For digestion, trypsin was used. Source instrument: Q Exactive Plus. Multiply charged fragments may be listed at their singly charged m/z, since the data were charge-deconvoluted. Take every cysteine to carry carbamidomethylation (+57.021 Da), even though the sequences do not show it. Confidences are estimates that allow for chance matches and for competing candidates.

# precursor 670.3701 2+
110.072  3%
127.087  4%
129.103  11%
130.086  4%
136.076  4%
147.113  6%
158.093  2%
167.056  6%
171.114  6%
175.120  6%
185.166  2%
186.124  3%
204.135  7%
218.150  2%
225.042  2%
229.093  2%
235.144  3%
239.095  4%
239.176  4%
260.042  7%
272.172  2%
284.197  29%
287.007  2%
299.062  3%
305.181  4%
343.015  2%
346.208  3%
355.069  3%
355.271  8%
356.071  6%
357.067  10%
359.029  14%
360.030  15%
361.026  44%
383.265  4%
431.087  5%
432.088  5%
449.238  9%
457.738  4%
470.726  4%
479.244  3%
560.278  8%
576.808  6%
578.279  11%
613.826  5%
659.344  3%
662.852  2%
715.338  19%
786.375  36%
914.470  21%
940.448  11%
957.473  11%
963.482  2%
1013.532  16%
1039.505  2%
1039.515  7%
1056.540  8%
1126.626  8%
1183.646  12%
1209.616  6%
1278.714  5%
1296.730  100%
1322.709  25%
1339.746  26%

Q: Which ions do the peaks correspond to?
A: 147.113 is y1, 204.135 is y2, 305.181 is y3, 449.238 is y5, 578.279 is y6, 715.338 is y7, 786.375 is y8, 957.473 is y9, 479.244 is y9^2, 1056.540 is y10, 613.826 is y12^2, 171.114 is b2, 284.197 is b3, 383.265 is b4, 129.103 is y1-H2O, 130.086 is y1-NH3, 186.124 is y2-H2O, 560.278 is y6-H2O, 940.448 is y9-NH3, 470.726 is y9-NH3^2, 1039.515 is y10-NH3, 576.808 is y11-NH3^2, 1209.616 is y12-NH3, 355.271 is a4, 110.072 is H immonium

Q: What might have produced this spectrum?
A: LGLVK[Carbamyl]AHEGSTGK - highly likely, 90%

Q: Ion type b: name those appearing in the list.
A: b2, b3 and b4.